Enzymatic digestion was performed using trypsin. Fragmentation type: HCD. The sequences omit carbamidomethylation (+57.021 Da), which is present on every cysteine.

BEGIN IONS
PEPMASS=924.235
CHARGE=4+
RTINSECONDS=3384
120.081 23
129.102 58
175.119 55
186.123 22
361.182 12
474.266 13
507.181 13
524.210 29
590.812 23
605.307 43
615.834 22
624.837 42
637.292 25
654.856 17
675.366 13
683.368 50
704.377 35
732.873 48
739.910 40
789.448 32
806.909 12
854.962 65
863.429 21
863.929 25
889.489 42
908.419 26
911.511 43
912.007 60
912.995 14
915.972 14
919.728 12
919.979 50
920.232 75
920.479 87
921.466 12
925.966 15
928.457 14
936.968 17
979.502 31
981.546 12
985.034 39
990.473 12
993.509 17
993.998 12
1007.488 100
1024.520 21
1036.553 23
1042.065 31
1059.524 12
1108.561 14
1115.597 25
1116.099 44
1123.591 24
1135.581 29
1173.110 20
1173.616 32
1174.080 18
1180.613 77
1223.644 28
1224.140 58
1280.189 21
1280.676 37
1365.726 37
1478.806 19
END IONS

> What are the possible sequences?
[Gln->pyro-Glu]-QPSNNLDRVKLTDFNFLMVLGKGSFGKVMLADR (confident)

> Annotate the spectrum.
120.081 = imm F, 175.119 = y1+, 186.123 = int GK, 361.182 = y3+, 474.266 = y4+, 507.181 = b5-NH3+, 524.210 = b5+, 590.812 = y11++, 605.307 = y5+, 615.834 = b11-H2O++, 624.837 = b11++, 637.292 = b6+, 654.856 = y12++, 675.366 = b12++, 683.368 = y13++, 704.377 = y6+, 732.873 = b13++, 739.910 = y14++, 789.448 = y15++, 854.962 = y16++, 863.429 = b15++, 863.929 = b15++ M+1, 889.489 = y8+, 908.419 = b8+, 911.511 = y17++, 912.007 = y17++ M+1, 919.728 = p-H2O++++, 919.979 = p-NH3++++, 920.232 = p-NH3++++ M+1, 920.479 = p-NH3++++ M+2, 928.457 = b16-NH3++, 936.968 = b16++, 981.546 = y26+++, 985.034 = y18++, 990.473 = b9-NH3+, 993.509 = b17++, 1007.488 = b9+, 1036.553 = y9+, 1042.065 = y19++, 1108.561 = b19++, 1115.597 = y20++, 1116.099 = y20++ M+1, 1123.591 = y10+, 1135.581 = b10+, 1173.110 = y21++, 1173.616 = y21++ M+1, 1180.613 = y11+, 1223.644 = y22++, 1224.140 = y22++ M+1, 1280.189 = y23++, 1365.726 = y13+, 1478.806 = y14+

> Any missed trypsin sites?
Missed cleavages: 4; C-terminal to R8, K10, K22 and K27.